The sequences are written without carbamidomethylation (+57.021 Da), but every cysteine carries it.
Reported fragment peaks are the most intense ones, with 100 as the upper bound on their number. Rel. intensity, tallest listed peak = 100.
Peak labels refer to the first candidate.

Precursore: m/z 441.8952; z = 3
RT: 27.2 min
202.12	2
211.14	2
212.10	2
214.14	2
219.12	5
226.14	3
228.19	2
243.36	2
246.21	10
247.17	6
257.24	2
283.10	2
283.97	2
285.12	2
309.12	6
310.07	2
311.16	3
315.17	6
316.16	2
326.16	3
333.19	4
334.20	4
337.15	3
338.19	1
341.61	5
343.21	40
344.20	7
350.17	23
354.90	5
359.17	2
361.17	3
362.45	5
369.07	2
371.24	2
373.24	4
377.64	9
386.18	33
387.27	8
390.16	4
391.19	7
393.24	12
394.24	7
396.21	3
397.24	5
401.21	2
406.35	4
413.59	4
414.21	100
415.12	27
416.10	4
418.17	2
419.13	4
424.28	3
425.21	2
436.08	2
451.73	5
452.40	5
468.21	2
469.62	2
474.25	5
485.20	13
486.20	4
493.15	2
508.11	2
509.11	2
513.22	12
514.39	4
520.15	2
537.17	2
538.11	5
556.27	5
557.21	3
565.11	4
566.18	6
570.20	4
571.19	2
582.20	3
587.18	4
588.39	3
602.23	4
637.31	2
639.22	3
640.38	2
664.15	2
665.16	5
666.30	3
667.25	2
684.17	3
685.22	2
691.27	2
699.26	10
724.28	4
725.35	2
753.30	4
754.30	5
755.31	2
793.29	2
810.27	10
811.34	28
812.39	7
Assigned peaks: -
Plausible peptides: not identified

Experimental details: Species: Bacillus subtilis subsp. subtilis NCIB 3610 = ATCC 6051 = DSM 10. The sample: strain: NCIB 3610; material: pellicle biofilm cells; time: 28 h. Digestion enzyme: trypsin. Fragmentation was done with HCD. Fragment masses are of low resolution, good to about 0.5 m/z.